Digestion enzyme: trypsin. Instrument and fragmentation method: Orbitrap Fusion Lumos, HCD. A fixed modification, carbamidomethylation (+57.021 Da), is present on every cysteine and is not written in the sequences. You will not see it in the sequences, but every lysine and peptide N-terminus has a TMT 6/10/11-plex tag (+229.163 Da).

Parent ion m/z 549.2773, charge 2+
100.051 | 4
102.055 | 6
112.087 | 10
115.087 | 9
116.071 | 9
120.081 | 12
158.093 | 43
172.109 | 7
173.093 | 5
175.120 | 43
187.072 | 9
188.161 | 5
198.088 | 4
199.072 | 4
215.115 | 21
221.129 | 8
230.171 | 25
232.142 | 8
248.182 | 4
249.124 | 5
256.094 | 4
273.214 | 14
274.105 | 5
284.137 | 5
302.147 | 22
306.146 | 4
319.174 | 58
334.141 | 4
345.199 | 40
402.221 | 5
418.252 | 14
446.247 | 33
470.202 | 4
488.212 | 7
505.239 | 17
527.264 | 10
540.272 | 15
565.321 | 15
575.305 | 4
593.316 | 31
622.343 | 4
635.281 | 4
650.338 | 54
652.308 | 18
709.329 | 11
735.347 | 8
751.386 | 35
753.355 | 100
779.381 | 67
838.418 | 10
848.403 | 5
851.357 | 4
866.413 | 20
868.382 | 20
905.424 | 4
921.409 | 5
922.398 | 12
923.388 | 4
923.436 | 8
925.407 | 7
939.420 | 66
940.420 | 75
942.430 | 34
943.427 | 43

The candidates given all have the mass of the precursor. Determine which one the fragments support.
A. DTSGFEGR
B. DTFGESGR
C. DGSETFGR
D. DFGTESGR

Select B (DTFGESGR).

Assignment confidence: 99%
Explained peaks: y1 175.120; y2 232.142; y3 319.174; y5 505.239; y6 652.308; y7 753.355; b1 345.199; b2 446.247; b3 593.316; b4 650.338; b5 779.381; b6 866.413; b7 923.436; y1-17 158.093; y2-17 215.115; y3-17 302.147; y5-17 488.212; y6-17 635.281; y7-18 735.347; b3-18 575.305; b6-18 848.403; b7-18 905.424; a2 418.252; a3 565.321; a4 622.343; a5 751.386; a6 838.418; prec-18^2 540.272; GE internal 187.072; TF-28 internal 221.129; TF internal 249.124; GES-18 internal 256.094; GES internal 274.105; TFG internal 306.146; FGE internal 334.141; imm E 102.055; imm R-17 112.087; imm F 120.081; whole tag 230.171